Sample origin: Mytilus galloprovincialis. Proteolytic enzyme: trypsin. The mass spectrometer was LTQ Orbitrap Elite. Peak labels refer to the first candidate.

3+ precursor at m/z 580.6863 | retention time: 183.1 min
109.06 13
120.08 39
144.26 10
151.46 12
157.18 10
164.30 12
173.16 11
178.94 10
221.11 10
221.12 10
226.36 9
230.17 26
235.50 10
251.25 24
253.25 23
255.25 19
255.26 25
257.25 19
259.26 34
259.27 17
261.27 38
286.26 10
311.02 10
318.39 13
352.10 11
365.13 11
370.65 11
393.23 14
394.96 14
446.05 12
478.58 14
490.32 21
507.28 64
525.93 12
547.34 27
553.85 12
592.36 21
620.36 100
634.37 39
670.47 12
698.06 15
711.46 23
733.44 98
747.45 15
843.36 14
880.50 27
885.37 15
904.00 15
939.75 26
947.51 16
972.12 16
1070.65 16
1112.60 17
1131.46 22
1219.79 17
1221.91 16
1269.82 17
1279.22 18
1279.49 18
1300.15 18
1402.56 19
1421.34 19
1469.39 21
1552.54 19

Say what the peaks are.
y3	490.32
y4	547.34
y5	634.37
y6	747.45
b1	393.23
b2	507.28
b3	620.36
b4	733.44
b5	880.50
a3	592.36
immonium F	120.08
tag ion	230.17

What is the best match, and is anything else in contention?
1. (tmt)-YNLIFLLSGGGK(tmt) - 0.99

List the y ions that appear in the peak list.
y3, y4, y5 and y6.

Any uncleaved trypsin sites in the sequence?
There are none.

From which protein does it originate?
Nicalin (MGAL_10B066072, A0A8B6BPE2), residues 275 to 286.